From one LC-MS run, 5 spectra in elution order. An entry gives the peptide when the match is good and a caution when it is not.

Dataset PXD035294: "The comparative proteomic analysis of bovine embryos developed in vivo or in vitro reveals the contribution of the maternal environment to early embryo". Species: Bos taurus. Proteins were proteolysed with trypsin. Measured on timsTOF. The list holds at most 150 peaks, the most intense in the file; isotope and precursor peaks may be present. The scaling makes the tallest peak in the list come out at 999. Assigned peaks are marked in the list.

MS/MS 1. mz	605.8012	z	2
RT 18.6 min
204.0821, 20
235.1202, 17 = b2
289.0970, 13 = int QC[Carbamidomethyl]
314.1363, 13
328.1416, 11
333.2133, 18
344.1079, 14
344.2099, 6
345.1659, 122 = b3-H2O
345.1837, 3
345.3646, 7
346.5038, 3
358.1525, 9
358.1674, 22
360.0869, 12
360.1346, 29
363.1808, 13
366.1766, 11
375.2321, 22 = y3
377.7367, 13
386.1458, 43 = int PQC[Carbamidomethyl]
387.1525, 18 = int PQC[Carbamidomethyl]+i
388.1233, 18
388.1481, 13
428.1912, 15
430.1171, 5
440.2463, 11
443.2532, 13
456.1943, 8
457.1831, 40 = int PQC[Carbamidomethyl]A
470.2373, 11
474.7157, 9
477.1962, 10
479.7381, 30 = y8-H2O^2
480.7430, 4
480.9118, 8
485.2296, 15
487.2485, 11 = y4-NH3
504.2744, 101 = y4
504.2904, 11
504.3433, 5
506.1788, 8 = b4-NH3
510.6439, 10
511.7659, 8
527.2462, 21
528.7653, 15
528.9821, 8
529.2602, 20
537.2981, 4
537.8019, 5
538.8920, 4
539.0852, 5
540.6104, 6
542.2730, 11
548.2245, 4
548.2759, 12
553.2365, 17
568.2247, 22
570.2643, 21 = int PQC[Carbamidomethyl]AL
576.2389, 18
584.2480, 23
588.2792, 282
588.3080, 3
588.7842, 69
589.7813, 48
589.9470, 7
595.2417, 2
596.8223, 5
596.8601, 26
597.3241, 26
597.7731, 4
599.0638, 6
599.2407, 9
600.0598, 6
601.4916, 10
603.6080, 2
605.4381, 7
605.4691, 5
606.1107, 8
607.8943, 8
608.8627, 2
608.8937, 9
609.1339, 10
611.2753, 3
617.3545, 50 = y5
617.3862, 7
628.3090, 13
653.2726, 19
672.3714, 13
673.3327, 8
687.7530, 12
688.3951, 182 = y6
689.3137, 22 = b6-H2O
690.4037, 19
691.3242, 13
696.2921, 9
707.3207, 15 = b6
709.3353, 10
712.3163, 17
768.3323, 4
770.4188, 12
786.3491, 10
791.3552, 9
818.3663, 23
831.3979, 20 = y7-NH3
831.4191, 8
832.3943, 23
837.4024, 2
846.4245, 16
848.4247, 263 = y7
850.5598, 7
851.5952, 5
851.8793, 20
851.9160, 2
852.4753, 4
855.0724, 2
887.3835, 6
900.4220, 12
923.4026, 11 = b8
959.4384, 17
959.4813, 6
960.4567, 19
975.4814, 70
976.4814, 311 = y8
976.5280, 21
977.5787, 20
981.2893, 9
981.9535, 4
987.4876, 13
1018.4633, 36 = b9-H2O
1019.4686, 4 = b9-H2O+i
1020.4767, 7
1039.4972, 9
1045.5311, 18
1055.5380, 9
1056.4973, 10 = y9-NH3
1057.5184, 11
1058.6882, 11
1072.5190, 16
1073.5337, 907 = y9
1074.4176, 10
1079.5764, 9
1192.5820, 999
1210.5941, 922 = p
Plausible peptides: {"HPQC[Carbamidomethyl]ALESLR": 0.99}

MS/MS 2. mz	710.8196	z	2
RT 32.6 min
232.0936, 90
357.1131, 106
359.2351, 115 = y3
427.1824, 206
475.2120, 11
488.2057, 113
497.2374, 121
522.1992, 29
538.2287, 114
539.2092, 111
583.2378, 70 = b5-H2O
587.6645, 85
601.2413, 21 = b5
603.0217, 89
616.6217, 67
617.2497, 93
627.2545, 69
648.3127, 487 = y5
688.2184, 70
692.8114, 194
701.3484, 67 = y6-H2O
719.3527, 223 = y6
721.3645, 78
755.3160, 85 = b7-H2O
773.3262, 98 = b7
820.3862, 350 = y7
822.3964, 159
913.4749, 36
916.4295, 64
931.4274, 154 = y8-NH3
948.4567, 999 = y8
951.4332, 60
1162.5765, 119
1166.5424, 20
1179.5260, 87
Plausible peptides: {"EEDVQTAC[Carbamidomethyl]EALR": 0.90}

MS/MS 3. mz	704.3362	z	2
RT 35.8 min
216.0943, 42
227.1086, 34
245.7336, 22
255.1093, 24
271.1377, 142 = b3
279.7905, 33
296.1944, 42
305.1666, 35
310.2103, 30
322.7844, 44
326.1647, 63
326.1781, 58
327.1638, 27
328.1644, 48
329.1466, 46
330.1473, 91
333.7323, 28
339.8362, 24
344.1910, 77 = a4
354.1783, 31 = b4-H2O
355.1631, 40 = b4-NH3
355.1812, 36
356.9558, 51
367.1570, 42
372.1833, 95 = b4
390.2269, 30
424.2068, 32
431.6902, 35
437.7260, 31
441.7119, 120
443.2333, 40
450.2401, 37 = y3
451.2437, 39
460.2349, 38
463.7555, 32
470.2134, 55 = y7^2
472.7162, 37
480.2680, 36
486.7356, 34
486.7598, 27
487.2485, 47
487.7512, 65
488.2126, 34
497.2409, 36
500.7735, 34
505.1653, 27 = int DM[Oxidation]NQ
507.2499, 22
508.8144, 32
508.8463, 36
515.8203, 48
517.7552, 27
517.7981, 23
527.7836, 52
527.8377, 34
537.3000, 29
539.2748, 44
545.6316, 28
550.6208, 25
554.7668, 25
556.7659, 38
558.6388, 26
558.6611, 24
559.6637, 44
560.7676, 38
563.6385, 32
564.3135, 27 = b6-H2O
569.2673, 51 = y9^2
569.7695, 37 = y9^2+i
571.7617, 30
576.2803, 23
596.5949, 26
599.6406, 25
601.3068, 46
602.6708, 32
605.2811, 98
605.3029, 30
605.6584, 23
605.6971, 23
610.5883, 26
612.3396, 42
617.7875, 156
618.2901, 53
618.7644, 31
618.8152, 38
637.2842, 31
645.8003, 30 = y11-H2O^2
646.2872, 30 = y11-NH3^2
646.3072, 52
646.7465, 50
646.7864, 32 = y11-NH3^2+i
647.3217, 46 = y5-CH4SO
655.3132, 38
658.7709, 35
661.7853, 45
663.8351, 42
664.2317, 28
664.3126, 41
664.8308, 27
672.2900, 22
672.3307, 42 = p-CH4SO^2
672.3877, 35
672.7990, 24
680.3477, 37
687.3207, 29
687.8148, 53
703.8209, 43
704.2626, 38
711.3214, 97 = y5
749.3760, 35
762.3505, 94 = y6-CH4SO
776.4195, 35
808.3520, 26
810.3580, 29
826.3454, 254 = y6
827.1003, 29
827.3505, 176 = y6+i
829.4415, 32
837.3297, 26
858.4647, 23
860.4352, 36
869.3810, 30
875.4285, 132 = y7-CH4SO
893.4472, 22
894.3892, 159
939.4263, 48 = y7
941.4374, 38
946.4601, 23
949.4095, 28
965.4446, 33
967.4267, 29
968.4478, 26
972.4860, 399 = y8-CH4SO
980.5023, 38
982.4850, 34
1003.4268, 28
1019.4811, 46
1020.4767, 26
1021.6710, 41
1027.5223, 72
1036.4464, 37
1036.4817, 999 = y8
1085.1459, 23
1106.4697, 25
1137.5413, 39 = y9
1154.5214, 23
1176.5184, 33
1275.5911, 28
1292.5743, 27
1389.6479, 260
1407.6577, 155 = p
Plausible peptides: {"VGNTPLDM[Oxidation]NQFR": 0.99}

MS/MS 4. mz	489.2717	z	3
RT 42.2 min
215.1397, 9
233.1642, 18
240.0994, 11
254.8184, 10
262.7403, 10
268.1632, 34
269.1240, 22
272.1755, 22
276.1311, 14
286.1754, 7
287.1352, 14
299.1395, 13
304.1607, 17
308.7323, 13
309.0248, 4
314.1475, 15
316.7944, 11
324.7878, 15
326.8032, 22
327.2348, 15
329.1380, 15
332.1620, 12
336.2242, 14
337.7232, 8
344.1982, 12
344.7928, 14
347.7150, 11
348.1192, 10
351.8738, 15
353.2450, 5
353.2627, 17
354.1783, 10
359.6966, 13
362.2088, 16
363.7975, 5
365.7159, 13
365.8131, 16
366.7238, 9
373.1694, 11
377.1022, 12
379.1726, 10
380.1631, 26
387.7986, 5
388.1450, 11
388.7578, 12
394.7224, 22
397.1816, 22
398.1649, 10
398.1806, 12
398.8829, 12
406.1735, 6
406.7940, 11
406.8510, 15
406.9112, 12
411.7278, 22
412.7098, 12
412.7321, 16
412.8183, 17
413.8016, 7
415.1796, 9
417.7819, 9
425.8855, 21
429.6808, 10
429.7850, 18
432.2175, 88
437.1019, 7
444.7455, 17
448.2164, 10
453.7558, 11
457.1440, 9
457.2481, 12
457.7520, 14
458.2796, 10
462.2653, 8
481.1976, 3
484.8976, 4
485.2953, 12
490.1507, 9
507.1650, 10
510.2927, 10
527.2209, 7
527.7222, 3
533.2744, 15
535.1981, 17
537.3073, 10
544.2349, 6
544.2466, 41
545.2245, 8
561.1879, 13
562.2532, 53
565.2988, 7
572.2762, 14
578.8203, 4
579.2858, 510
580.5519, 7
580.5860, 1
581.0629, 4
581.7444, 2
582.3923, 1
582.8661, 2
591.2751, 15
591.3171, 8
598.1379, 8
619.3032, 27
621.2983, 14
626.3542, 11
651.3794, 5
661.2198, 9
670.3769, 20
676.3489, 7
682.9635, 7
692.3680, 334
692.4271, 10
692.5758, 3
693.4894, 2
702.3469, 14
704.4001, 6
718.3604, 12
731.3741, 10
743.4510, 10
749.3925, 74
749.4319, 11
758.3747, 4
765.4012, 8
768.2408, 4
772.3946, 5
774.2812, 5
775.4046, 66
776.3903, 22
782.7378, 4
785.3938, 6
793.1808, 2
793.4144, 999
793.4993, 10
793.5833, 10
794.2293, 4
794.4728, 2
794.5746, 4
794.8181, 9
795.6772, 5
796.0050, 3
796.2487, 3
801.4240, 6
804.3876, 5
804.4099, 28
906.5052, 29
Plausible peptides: unassigned

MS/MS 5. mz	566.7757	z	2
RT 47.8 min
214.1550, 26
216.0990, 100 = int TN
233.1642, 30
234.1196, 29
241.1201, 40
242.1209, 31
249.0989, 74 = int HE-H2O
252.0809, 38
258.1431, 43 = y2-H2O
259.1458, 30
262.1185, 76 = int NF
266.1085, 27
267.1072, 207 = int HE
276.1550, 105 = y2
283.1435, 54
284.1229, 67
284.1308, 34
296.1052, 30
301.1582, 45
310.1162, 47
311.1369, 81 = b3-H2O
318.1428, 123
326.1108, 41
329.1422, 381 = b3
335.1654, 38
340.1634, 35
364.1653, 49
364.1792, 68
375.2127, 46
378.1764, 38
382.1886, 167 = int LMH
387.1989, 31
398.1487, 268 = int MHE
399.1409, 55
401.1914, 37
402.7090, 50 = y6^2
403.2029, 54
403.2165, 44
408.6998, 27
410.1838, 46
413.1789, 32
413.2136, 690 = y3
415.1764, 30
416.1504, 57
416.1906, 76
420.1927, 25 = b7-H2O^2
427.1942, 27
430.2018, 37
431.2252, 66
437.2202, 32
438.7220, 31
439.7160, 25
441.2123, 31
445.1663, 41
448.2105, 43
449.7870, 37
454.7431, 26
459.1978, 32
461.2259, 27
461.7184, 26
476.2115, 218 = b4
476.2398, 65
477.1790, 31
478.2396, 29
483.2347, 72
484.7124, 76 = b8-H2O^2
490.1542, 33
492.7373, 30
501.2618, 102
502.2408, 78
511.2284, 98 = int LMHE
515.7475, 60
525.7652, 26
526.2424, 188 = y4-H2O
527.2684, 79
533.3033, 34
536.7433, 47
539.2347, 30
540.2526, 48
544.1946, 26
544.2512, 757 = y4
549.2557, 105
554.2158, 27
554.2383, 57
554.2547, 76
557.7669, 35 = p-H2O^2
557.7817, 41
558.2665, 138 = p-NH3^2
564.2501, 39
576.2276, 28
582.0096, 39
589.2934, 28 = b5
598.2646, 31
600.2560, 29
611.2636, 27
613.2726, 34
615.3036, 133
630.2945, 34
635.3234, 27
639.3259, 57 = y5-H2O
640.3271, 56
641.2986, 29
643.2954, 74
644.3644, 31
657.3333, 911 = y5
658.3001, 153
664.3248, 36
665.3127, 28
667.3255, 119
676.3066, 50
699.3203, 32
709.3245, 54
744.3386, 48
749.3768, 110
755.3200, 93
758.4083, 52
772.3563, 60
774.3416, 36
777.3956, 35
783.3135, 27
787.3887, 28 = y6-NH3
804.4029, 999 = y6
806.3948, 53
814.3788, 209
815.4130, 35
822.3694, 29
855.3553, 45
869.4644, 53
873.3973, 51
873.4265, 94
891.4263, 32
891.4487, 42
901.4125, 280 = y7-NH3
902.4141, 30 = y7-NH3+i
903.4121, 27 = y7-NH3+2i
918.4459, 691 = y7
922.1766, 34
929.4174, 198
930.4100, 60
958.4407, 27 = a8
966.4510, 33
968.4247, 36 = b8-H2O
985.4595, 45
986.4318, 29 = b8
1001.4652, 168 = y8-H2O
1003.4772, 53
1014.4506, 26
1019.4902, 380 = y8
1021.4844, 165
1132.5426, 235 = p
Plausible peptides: {"[Acetyl]-ATNFLMHEK": 0.99}